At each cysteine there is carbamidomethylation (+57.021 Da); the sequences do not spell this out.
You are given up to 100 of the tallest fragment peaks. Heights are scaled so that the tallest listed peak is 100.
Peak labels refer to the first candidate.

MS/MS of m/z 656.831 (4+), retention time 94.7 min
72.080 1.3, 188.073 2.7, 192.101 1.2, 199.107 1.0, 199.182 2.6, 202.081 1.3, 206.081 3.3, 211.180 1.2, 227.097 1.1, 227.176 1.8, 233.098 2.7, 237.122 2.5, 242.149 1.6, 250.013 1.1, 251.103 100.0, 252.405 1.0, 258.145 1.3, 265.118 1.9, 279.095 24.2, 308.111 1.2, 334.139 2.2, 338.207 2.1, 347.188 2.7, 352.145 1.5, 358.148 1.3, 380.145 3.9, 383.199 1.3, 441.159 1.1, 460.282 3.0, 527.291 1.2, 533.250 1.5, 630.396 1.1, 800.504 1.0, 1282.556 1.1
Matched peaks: 347.188 -> y3 +AEK | 460.282 -> y4 +L | 279.095 -> b2 +DY | 380.145 -> b3 +T | 258.145 -> y2-H2O | 251.103 -> a2 | 352.145 -> a3 | 199.107 -> internal TP | 237.122 -> internal YT-CO | 242.149 -> internal AVA | 265.118 -> internal YT | 334.139 -> internal AFD | 72.080 -> imm(V)
Rank 1: DYTPEMHAAFDKFLSAVAAVLAEK
Confidence in the match: tentative

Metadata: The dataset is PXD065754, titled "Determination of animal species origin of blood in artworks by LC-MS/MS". Sample conditions: extract: tryptic peptide digest. Proteins were proteolysed with trypsin. Data were collected on timsTOF HT.